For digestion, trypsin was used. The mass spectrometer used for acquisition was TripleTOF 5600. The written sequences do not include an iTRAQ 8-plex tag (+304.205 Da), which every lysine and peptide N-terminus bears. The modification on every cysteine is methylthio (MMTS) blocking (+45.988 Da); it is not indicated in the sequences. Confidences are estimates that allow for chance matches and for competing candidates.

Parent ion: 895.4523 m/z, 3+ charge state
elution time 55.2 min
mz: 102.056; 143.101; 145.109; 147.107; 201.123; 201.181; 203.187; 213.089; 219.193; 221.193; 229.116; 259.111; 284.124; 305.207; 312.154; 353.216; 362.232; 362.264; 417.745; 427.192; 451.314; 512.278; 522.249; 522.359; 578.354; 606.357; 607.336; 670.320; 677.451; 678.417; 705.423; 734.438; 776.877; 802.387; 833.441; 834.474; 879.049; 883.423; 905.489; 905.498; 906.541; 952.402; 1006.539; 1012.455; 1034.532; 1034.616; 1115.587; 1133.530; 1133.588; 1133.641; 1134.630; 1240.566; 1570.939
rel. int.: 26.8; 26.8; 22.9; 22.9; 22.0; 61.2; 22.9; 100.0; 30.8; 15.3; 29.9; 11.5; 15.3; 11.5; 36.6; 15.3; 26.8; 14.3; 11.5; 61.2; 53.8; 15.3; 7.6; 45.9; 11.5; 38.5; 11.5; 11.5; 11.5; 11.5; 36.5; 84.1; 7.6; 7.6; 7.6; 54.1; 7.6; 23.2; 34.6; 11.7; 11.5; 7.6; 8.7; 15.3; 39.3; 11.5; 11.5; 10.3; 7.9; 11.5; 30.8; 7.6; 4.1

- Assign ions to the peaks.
  y1 +K 451.314, y2 +A 522.359, y4 +PD 734.438, y5 +C 883.423, y6 +E 1012.455, y8 +DL 1240.566, y9++ +V 670.320, b1 +G 362.232, b3 +PF 606.357, b4 +V 705.423, b5 +E 834.474, b6 +A 905.498, b7 +E 1034.532, b8 +V 1133.588, b8-H2O 1115.587, a3 578.354, a7 1006.539, int PDA 284.124, int VPD 312.154, imm(E) 102.056

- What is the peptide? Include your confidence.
  GPFVEAEVPDVDLECPDAK
Confidence in the match: near certain
Alternatives: -

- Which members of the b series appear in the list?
  b1, b3, b4, b5, b6, b7 and b8.